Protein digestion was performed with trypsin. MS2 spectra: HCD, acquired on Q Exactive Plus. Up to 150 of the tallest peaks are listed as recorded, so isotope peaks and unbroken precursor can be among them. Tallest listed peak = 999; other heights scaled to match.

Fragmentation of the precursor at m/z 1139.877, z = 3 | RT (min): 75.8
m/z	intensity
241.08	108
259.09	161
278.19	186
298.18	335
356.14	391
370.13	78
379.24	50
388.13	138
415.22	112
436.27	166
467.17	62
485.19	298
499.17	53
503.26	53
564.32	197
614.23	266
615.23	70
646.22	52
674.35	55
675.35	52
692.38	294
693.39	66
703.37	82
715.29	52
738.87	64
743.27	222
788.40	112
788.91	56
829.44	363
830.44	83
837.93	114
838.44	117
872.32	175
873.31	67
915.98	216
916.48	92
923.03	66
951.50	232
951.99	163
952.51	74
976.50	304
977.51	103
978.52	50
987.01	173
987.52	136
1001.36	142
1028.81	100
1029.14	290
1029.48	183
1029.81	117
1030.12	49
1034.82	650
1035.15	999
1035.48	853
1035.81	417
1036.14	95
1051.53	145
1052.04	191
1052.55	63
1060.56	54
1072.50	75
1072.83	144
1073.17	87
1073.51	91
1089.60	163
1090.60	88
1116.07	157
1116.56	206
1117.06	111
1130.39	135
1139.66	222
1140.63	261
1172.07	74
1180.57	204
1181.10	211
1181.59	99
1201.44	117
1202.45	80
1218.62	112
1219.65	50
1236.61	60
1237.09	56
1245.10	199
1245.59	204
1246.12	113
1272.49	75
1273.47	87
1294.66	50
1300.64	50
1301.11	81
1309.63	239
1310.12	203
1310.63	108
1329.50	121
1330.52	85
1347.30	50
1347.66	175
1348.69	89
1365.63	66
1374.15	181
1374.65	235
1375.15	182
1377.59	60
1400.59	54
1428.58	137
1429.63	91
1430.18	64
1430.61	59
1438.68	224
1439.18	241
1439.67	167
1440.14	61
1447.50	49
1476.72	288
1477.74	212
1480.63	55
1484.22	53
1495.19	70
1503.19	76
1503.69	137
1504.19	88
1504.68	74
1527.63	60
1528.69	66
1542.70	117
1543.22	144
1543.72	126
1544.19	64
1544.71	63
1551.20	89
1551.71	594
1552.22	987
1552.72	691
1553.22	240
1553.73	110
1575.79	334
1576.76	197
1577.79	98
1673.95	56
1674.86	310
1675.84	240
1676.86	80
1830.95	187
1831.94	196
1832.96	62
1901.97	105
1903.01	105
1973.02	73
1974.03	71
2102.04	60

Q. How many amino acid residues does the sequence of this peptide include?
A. Peptide length = 30 residues.

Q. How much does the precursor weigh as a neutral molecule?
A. Using (m/z − 1.00728) × 3, the mass is 3416.609 Da.

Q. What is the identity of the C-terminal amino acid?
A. Arginine, i.e. R.

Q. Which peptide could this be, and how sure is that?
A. TTIPEEEEEEEEAAGVVVEEELFHQQGTPR(+6)
ID confidence: almost certain

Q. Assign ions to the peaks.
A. internal EE-H2O (241.08), internal EE (259.09), y(2) (278.19), b(3)-H2O (298.18), internal PEE (356.14), internal EEE-H2O (370.13), y(3) (379.24), internal EEE (388.13), y(7)(2+) (415.22), y(4) (436.27), internal PEEE (485.19), y(5) (564.32), internal PEEEE (614.23), internal PEEEE+i (615.23), y(11)(2+) (674.35), y(6) (692.38), y(6)+i (693.39), y(12)(2+) (738.87), y(13)(2+) (788.40), y(13)(2+)+i (788.91), y(7) (829.44), y(7)+i (830.44), y(14)(2+) (837.93), y(14)(2+)+i (838.44), y(16)(2+) (915.98), y(16)(2+)+i (916.48), y(17)(2+) (951.50), y(17)(2+)+i (951.99), y(8) (976.50), y(8)+i (977.51), y(18)(2+) (987.01), y(18)(2+)+i (987.52), y(27)(3+) (1034.82), y(27)(3+)+i (1035.15), y(27)(3+)+2i (1035.48), y(27)(3+)+3i (1035.81), y(19)(2+) (1051.53), y(19)(2+)+i (1052.04), y(19)(2+)+2i (1052.55), y(28)(3+) (1072.50), y(28)(3+)+i (1072.83), y(28)(3+)+2i (1073.17), y(28)(3+)+3i (1073.51), y(9) (1089.60), y(20)(2+) (1116.07), y(21)-NH3(2+) (1172.07), y(21)(2+) (1180.57), y(10) (1218.62), y(22)-NH3(2+) (1236.61), y(22)(2+) (1245.10), y(22)(2+)+i (1245.59), y(23)-H2O(2+) (1300.64), y(23)-NH3(2+) (1301.11), y(23)(2+) (1309.63), y(23)(2+)+i (1310.12), y(23)(2+)+2i (1310.63), y(11) (1347.66), y(24)-NH3(2+) (1365.63), y(24)(2+) (1374.15), y(24)(2+)+i (1374.65), y(24)(2+)+2i (1375.15), y(25)-H2O(2+) (1429.63), y(25)-NH3(2+) (1430.18), y(25)(2+) (1438.68), y(25)(2+)+i (1439.18), y(25)(2+)+2i (1439.67), y(12) (1476.72), y(26)(2+) (1503.19), y(26)(2+)+i (1503.69), y(26)(2+)+2i (1504.19), y(26)(2+)+3i (1504.68), y(27)-H2O(2+) (1542.70), y(27)(2+) (1551.71), y(27)(2+)+i (1552.22), y(27)(2+)+2i (1552.72), y(27)(2+)+3i (1553.22), y(13) (1575.79), y(14) (1674.86), y(16) (1830.95), y(16)+i (1831.94), y(17) (1901.97), y(18) (1973.02), y(18)+i (1974.03), y(19) (2102.04)